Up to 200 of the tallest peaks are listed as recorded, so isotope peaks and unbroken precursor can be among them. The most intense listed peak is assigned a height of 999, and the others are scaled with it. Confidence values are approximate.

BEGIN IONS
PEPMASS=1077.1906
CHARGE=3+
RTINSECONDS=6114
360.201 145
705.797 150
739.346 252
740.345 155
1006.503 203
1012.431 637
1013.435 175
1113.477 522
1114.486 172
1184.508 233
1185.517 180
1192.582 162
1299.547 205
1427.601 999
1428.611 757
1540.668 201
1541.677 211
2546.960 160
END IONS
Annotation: y3 360.201, y6 739.346, y9 1012.431, y10 1113.477, y11 1184.508, y12 1299.547, y14 1427.601, y15 1540.668, b11 1006.503, b12 1192.582, y14-NH3(2+) 705.797, y6+i 740.345, y9+i 1013.435, y10+i 1114.486, y11+i 1185.517, y14+i 1428.611, y15+i 1541.677
Putative peptide: GALQGQGAHSVWIGDVLIGADATGTDSYEANR
Reliability: fairly high
PTMs: none
Formula: C138H213N41O49
Theoretical neutral mass: 3228.5436 Da
Precursor mass error: +2.0 ppm
Bond coverage: 10 of 31
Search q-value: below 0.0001
Source protein: Fe-S cluster assembly protein SufD (sufD, A0AAJ6AR92)
Protein positions: 283-314
Precursor neutral mass: 3228.550 Da

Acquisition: Derived from Microbacterium sp. Experimental condition: strain: Viu2A. Digest: trypsin. The spectra were recorded on Q Exactive HF.